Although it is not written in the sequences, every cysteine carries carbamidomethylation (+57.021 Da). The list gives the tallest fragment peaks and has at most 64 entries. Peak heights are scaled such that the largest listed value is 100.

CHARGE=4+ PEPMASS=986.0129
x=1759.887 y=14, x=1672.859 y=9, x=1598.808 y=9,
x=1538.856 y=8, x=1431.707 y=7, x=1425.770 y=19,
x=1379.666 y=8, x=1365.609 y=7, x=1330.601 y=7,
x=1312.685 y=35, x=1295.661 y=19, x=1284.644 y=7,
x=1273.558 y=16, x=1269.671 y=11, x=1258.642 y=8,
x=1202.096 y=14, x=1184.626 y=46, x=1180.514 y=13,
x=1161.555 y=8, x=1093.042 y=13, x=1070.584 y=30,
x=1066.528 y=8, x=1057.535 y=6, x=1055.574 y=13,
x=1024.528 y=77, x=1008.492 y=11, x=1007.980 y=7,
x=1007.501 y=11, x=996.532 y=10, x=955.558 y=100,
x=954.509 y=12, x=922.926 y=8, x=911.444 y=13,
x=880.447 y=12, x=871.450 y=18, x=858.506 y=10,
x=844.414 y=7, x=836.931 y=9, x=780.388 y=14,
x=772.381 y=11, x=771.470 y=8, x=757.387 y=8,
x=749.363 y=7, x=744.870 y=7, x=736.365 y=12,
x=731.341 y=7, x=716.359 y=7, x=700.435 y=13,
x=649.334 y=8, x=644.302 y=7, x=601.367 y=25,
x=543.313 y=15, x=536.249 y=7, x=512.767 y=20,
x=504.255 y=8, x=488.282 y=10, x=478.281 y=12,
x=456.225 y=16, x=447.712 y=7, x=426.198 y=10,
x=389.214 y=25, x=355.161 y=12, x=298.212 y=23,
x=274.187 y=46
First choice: QRQQQNQLPYFGALSPQEAFALLQNDPSAVLVDVR
Posterior probability: 0.99
Elemental formula: C175H274N50O54 | Monoisotopic mass: 3940.0231 Da | Precursor mass error: -0.2 ppm | Matched intensity: 79% | Cleavages seen: 22 of 34 | From protein: Rhodanese-like domain-containing protein (H16_A2336, Q0K989) | Protein positions: 13-47 | Taxon: Cupriavidus necator | Order not shown by the fragments: Q1-Q7, P9-Y10, P16-A19, F20-A21, V34-R35
Identified fragments:
  955.558 y9
  1024.528 b8
  1184.626 y11
  274.187 y2
  1312.685 y12
  1070.584 y10
  601.367 y5
  389.214 y3
  298.212 ALL internal
  512.767 b8 2+
  1425.770 y13
  1295.661 y12-NH3
  871.450 b15-H2O 2+
  456.225 b7 2+
  780.388 b13 2+
  1759.887 b15
  1202.096 b21 2+
  1093.042 b19 2+
  700.435 y6
  911.444 b7
  880.447 b15 2+
  478.281 y9 2+
  355.161 PQE internal
  1007.501 b8-NH3
  488.282 y4
  996.532 a8
  426.198 PQEA internal
  858.506 y8
  1672.859 b14
  836.931 b14 2+
  504.255 b8-NH3 2+
  649.334 PYFGAL internal
  1538.856 y14
  1258.642 b22 2+
  771.470 y7
  1284.644 b10
  1431.707 b11
  536.249 PYFGA internal
  744.870 b12 2+
  716.359 b11 2+
  644.302 PQEAFA internal
  447.712 b7-NH3 2+
Probably mixed in: MAGLAFSAPSIPLVNNVDVAIVNDPDAIK (3+), giving y5 543.313, b8 749.363, y7 772.381, y10 1055.574, y12 1269.671

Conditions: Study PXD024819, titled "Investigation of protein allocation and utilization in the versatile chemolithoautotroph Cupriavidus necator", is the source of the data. The sample was taken from Cupriavidus necator H16. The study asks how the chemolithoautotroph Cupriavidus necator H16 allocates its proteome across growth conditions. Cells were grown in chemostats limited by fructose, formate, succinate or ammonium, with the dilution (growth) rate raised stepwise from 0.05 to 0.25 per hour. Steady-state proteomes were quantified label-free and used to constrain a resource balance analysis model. Experimental condition: strain: H16 (DSM 428); genome: GCA_000009285.2; material: whole cells; setting: chemostat steady state; medium: minimal medium, ammonium limitation (fructose carbon source); dilution rate: 0.20 per hour. The enzyme used for digestion was trypsin. The instrument in this experiment was Q Exactive HF; ions were fragmented by HCD.